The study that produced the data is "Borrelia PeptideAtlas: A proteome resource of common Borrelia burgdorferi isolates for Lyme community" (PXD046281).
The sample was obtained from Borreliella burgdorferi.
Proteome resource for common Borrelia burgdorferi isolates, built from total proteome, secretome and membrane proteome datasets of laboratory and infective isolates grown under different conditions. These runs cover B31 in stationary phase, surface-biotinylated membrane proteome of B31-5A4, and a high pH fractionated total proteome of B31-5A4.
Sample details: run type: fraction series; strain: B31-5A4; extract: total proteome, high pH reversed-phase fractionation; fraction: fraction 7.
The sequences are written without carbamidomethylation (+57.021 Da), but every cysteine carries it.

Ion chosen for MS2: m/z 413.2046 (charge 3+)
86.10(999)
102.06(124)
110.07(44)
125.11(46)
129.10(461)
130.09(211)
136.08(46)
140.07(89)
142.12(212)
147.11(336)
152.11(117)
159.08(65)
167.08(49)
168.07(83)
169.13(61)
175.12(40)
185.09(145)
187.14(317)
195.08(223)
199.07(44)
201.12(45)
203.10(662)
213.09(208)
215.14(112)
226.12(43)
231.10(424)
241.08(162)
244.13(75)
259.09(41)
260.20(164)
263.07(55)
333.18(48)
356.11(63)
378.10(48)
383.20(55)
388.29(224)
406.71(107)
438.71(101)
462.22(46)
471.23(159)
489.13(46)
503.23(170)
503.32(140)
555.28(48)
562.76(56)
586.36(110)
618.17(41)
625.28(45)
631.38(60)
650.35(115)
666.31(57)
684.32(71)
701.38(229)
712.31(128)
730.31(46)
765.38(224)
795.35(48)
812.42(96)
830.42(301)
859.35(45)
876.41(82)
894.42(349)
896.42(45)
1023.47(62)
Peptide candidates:
- LTEEDM[Oxidation]DKLK [99%]
Mods: oxidation on M6 | Theoretical neutral mass: 1236.5908 Da | Error: +1.0 ppm | Bond coverage: 9 of 9
What each peak is: 147.11 = y1; 260.20 = y2; 388.29 = y3; 503.32 = y4; 650.35 = y5; 765.38 = y6; 383.20 = y6^2; 894.42 = y7; 1023.47 = y8; 562.76 = y9^2; 215.14 = b2; 129.10 = y1-18; 130.09 = y1-17; 586.36 = y5-64; 701.38 = y6-64; 830.42 = y7-64; 876.41 = y7-18; 438.71 = y7-18^2; 503.23 = y8-18^2; 187.14 = a2; 203.10 = internal TE-28; 213.09 = internal TE-18; 231.10 = internal TE; 241.08 = internal EE-18; 244.13 = internal DK; 259.09 = internal EE; 263.07 = internal DM[Oxidation]; 378.10 = internal DM[Oxidation]D; 86.10 = immonium L/I; 102.06 = immonium E